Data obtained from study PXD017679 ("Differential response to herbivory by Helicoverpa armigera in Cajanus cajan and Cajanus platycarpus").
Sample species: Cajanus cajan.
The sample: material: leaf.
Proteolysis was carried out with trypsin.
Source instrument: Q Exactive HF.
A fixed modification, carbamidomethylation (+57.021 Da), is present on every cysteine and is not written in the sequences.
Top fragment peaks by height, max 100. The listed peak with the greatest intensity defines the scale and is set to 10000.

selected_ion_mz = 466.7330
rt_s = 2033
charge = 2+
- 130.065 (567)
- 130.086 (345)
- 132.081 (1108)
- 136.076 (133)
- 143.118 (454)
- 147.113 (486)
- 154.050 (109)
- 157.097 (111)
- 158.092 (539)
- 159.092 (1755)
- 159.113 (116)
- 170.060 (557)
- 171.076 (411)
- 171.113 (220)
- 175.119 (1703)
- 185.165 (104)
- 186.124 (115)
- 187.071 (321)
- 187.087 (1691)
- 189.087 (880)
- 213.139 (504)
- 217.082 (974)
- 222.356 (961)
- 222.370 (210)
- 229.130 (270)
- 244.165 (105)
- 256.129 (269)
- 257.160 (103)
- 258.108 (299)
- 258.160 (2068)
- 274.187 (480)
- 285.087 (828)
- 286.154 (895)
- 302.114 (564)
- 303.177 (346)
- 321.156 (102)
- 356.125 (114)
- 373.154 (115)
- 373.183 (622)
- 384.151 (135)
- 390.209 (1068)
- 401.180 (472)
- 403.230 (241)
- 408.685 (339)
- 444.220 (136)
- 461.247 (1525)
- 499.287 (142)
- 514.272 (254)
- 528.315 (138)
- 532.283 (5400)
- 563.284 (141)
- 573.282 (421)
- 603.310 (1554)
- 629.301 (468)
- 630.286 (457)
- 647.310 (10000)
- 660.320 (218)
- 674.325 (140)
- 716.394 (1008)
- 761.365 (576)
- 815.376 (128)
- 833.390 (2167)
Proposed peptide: VWDAASGAR - confident, 99%
Modified residues: none
Elemental formula: C40H61N13O13
Theoretical neutral mass: 931.4512 Da
Matched intensity: 66%
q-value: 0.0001
Observed mass: 931.451 Da
Labelled peaks: y1-NH3 = 158.09 | immonium W = 159.09 | y1 = 175.12 | int DA = 187.07 | y2-NH3 = 229.13 | int DAA = 258.11 | a2 = 258.16 | b2 = 286.15 | int WD = 302.11 | y3 = 303.18 | int WDA = 373.15 | a3 = 373.18 | y4 = 390.21 | b3 = 401.18 | y8-NH3++ = 408.69 | y5-NH3 = 444.22 | y5 = 461.25 | y6-H2O = 514.27 | y6 = 532.28 | y7-H2O = 629.30 | b6 = 630.29 | y7 = 647.31 | y8-H2O = 815.38 | y8 = 833.39